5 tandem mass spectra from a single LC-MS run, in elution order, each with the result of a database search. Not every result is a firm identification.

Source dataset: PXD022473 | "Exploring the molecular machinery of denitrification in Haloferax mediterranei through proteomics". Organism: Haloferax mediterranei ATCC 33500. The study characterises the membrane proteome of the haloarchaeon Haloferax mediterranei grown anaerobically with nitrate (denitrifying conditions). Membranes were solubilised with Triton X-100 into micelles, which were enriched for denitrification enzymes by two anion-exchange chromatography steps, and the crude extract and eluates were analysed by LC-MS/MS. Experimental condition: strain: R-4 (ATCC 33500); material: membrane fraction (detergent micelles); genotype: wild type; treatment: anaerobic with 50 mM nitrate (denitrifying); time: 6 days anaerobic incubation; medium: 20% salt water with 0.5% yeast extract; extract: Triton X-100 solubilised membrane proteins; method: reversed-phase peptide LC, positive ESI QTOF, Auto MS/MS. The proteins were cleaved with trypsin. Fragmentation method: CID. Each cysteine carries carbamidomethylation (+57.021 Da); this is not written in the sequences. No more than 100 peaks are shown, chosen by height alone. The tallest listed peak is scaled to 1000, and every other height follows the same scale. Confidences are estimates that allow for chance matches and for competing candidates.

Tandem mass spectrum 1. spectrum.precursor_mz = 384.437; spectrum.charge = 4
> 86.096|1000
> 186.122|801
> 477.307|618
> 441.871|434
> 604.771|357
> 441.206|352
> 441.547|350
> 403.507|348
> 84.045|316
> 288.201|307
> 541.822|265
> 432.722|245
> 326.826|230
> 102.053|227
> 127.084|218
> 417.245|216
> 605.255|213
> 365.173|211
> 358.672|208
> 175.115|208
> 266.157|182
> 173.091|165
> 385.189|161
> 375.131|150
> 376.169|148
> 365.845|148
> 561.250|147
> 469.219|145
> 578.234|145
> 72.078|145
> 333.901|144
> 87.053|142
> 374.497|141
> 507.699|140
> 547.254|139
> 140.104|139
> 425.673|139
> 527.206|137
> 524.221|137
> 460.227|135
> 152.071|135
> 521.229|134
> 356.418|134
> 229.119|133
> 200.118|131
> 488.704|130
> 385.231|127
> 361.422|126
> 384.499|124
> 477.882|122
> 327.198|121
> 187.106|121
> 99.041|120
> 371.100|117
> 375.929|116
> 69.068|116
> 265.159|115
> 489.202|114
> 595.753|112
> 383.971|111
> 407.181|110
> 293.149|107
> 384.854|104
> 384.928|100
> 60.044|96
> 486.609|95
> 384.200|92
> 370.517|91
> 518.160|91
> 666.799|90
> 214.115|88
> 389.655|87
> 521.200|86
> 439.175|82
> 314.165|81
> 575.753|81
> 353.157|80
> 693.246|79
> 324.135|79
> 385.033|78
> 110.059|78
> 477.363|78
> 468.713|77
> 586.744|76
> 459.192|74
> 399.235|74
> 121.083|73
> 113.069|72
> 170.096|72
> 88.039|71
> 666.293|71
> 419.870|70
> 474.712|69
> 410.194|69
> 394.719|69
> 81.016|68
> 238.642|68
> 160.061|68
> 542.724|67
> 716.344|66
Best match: not identified

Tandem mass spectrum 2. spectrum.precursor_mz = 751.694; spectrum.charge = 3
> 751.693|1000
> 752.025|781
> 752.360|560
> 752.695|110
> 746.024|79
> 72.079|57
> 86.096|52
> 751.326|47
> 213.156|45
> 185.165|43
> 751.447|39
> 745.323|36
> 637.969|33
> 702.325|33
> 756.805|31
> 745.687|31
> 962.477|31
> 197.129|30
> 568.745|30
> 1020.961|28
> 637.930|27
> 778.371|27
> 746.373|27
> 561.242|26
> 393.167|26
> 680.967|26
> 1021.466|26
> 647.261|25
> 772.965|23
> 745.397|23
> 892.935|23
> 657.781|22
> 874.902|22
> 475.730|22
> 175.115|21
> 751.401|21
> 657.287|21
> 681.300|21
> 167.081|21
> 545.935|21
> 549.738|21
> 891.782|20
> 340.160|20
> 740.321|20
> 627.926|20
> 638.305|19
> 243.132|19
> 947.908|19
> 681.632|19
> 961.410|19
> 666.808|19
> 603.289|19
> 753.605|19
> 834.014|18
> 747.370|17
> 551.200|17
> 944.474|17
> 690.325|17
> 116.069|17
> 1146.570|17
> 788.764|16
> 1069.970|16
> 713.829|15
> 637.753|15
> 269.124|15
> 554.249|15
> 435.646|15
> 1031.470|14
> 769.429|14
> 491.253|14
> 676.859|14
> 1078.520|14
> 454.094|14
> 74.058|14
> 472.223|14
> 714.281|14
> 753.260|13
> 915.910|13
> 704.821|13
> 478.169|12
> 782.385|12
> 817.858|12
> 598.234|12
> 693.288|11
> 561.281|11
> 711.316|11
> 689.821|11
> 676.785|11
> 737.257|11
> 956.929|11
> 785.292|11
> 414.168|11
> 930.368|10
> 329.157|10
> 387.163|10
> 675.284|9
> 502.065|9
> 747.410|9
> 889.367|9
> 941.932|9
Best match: unknown

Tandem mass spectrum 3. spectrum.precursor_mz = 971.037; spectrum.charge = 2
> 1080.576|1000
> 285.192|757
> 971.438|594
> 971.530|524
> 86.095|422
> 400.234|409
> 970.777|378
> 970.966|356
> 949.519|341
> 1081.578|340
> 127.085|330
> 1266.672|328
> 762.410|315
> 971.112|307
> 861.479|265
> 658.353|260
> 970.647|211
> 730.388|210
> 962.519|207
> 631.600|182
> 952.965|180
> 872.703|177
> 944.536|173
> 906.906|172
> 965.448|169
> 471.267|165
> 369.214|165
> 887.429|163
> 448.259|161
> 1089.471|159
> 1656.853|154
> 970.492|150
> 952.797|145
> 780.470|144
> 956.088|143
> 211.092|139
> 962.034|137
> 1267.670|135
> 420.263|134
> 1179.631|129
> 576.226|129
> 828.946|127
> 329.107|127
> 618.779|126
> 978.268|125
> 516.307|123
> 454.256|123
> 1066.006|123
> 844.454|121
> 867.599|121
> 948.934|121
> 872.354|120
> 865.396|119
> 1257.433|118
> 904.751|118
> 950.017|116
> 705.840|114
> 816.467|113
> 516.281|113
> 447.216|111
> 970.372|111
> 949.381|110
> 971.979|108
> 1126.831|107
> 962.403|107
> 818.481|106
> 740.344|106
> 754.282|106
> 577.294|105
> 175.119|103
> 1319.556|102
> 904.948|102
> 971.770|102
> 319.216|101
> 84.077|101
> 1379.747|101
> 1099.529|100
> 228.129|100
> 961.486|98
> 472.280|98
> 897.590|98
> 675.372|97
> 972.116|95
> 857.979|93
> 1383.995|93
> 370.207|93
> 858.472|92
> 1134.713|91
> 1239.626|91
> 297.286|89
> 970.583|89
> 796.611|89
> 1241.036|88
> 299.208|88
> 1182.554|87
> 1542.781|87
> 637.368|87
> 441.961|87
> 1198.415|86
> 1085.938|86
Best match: LK[Carbamyl]YGGISVPQAVDVAPQR [moderate] / [Carbamyl]-LKYGGISVPQAVDVAPQR [very weak]
Protein's organism: Haloferax mediterranei
Identified fragments, taking the likeliest candidate: 1080.576 -> y10; 285.192 -> b2; 86.095 -> L/I immonium; 400.234 -> y3; 1081.578 -> y10 iso1; 1266.672 -> y12; 762.410 -> b7; 861.479 -> b8; 658.353 -> b6-NH3; 962.519 -> precursor-NH3++; 471.267 -> y4; 448.259 -> b3; 1656.853 -> y16; 962.034 -> precursor-H2O++; 1267.670 -> y12 iso1; 420.263 -> a3; 1179.631 -> y11; 828.946 -> y16++; 844.454 -> b8-NH3; 175.119 -> y1; 1379.747 -> y13; 675.372 -> b6

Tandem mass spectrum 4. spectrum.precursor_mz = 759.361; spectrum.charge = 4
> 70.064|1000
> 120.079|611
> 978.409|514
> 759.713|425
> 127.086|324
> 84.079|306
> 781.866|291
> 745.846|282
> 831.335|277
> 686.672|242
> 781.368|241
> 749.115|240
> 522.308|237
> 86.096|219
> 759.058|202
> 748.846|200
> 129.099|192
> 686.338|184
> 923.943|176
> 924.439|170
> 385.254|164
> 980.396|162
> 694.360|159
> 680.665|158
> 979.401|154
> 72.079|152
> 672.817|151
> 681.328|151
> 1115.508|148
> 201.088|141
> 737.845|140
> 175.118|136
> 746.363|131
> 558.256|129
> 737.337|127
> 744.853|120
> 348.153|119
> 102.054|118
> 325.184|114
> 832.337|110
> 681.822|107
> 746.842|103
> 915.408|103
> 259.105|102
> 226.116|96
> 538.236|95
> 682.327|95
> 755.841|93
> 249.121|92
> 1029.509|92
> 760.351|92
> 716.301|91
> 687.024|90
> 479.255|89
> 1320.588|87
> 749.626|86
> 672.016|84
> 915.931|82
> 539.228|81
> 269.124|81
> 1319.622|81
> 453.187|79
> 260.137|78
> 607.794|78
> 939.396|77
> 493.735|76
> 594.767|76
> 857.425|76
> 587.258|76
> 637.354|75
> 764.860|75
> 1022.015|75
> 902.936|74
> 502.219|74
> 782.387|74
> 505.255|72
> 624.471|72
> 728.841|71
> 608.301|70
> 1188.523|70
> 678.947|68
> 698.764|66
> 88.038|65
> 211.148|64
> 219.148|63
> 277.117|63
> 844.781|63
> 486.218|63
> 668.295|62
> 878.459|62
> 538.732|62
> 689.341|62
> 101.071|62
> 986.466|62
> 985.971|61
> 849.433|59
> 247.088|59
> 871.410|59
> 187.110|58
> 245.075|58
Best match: KVDEDEDFPLNK[Carbamyl]AEFVEEYGDHPIR [strong]
PTMs: carbamylation on K12
Matched intensity: 59%
Backbone bonds with an ion: 18 of 24
Protein's organism: Haloferax mediterranei
Residues the ladder does not order: K1-D5, N11-K12, P23-I24
Identified fragments: 70.064 -> P immonium; 120.079 -> F immonium; 978.409 -> b8; 84.079 -> K-NH3 immonium; 781.866 -> y13++ iso1; 745.846 -> y12++; 831.335 -> b7; 686.672 -> y17+++ iso1; 781.368 -> y13++; 522.308 -> y4; 86.096 -> L/I immonium; 686.338 -> y17+++; 923.943 -> y15++; 924.439 -> y15++ iso1; 385.254 -> y3; 694.360 -> y6; 72.079 -> V immonium; 672.817 -> y11-NH3++; 681.328 -> y11++; 1115.508 -> y9; 201.088 -> internal-AE; 737.845 -> b12++ iso1; 175.118 -> y1; 558.256 -> y9++; 737.337 -> b12++; 348.153 -> internal-AEF; 102.054 -> E immonium; 325.184 -> b3-H2O; 832.337 -> b7 iso1; 915.408 -> y15-NH3++; 259.105 -> internal-EF-H2O; 538.236 -> b9++; 249.121 -> internal-EF-CO; 716.301 -> b6; 607.794 -> y10++; 493.735 -> y8++; 594.767 -> b10++; 857.425 -> y7; 587.258 -> b5; 637.354 -> y5; 728.841 -> b12-NH3++; 608.301 -> y10++ iso1; 1188.523 -> b10; 88.038 -> D immonium; 277.117 -> internal-EF; 245.075 -> internal-DE

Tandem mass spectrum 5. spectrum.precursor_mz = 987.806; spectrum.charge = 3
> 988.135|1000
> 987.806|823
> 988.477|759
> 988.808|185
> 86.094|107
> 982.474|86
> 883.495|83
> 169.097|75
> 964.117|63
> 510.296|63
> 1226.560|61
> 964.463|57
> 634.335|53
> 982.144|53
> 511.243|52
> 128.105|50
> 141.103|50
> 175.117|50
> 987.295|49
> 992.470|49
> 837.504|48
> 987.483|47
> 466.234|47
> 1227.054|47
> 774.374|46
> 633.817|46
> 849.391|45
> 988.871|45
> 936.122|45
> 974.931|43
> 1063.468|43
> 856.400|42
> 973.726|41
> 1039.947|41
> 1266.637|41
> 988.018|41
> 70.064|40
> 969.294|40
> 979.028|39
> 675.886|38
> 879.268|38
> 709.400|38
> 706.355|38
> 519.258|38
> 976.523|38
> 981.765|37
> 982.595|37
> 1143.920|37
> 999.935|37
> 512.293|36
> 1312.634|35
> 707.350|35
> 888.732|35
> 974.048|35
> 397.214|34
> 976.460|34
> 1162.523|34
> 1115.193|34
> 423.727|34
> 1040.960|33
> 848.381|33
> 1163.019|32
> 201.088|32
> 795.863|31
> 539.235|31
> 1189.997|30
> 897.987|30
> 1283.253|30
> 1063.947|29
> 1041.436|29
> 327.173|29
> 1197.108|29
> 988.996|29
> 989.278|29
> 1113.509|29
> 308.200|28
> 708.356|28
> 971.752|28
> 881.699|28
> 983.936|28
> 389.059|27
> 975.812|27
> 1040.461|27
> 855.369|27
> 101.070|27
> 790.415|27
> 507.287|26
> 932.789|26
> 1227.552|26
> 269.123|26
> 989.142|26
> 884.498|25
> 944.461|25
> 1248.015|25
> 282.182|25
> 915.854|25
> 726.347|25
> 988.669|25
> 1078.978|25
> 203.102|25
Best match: none found